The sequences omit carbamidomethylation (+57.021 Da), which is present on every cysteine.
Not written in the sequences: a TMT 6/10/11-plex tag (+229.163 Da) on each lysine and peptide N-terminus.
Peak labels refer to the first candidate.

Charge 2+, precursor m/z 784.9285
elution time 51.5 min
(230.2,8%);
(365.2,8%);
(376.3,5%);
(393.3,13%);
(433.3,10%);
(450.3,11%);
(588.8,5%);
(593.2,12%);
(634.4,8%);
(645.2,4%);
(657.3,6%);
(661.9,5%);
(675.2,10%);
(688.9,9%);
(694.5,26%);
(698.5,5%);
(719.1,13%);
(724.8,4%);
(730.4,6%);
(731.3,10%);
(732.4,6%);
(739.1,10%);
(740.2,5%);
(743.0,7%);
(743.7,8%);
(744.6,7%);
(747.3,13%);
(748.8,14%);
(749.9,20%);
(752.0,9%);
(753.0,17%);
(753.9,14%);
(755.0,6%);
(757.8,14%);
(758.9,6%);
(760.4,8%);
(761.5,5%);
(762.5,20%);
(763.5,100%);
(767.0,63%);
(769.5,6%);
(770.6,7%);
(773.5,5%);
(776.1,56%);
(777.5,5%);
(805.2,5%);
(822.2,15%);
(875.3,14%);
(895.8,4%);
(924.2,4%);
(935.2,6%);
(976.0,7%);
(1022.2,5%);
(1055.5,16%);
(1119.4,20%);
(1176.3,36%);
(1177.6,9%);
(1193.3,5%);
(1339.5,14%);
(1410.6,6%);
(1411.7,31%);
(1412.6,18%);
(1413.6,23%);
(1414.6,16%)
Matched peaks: y1 +K 376.3, y2 +G 433.3, y3 +C 593.2, y4 +T 694.5, y5 +Q 822.2, y6 +L 935.2, y7 +S 1022.2, y8 +P 1119.4, y9 +G 1176.3, y9++ 588.8, b1 +Y 393.3, b2 +G 450.3, b4 +PS 634.4, b5 +L 747.3, b6 +Q 875.3, b9 +TCG 1193.3, y5-NH3 805.2, a1 365.2, parent-H2O++ 776.1
Peptide: YGPSLQTCGK
ID confidence: 99%
Modified residues: only the fixed ones
Formula: C63[13C]8H115N15[15N]2O20S
Theoretical neutral mass: 1567.8434 Da
Error: -0.6 ppm
Matched intensity: 32%
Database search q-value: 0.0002
Organism: Homo sapiens

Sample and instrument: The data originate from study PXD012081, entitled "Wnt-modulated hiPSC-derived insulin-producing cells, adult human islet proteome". Origin (species): Homo sapiens. Sample details: run type: fraction series; material: hiPSC-derived pancreatic endocrine cells and adult pancreatic islets (mixed in TMT pool); extract: basic pH reversed-phase peptide fraction. Digestion of the proteins employed trypsin. Spectra were acquired by CID fragmentation; the instrument was Orbitrap Fusion. Fragment m/z values are accurate only to about 0.5.